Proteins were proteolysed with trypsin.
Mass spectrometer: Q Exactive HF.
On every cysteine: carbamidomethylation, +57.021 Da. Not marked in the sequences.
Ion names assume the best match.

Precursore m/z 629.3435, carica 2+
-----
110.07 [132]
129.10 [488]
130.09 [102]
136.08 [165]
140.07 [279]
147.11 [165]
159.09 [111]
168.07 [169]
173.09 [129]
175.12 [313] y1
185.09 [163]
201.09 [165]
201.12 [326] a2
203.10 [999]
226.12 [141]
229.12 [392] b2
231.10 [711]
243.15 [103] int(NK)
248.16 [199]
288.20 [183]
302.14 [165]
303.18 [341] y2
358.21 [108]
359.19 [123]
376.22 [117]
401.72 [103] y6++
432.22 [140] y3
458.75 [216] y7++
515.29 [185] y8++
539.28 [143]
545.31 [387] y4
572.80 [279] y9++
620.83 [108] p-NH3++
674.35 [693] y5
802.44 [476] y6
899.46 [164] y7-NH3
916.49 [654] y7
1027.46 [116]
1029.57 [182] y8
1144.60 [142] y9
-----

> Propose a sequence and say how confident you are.
  IDINKEIEQR (0.99)

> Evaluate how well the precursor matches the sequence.
The error is 0.0 ppm, given a calculated m/z of 629.3435.

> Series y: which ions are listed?
y1, y2, y3, y4, y5, y6, y7, y8 and y9.

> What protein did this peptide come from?
Desmoglein-2 (DSG2, Q14126), residues 845 to 854.